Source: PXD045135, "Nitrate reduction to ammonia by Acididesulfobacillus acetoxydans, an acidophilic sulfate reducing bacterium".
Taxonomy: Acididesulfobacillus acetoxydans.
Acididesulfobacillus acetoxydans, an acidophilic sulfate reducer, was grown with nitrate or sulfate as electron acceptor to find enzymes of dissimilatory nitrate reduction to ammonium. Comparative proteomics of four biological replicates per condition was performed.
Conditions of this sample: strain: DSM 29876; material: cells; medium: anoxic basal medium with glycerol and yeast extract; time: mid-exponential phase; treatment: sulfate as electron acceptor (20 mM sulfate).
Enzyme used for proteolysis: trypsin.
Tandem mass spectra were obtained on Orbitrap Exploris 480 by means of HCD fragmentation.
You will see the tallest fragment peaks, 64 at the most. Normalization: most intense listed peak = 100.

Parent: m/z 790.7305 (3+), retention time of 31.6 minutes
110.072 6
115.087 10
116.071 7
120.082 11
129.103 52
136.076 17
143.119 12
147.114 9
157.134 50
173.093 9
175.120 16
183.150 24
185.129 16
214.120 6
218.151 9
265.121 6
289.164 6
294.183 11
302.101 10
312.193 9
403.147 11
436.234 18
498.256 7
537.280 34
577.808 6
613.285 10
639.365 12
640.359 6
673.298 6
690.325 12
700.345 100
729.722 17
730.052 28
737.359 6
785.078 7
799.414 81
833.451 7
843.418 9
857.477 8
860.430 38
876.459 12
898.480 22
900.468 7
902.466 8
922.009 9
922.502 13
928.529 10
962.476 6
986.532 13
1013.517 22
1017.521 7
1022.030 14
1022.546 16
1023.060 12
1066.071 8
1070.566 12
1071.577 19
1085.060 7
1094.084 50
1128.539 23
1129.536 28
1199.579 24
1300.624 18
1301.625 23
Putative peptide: GIKFQNGDPLTADDVVYTFNR
Confidence in the match: 99%
Molecular formula: C106H160N28O34
Explained intensity: 52%
Bond coverage: 12 of 20
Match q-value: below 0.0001
From protein: Heme-binding protein A (DEACI_0294, A0A8S0W1P5)
Location: 131-151
Taxon: Acididesulfobacillus acetoxydans
Order not fixed by the main ion series: G1-D8, P9-L10
Fragment ions:
imm. F: 120.082
imm. Y: 136.076
a2: 143.119
internal TA: 173.093
y1: 175.120
internal YT: 265.121
y2: 289.164
internal PLT-H2O: 294.183
internal ADD: 302.101
internal PLT: 312.193
internal TADD: 403.147
y3: 436.234
y8-H2O++: 498.256
y4: 537.280
internal PLTADD: 613.285
y5: 700.345
y6: 799.414
b8: 860.430
y7: 898.480
y8: 1013.517
b10: 1070.566
y9: 1128.539
y9 isotope: 1129.536
y10: 1199.579
y11: 1300.624
y11 isotope: 1301.625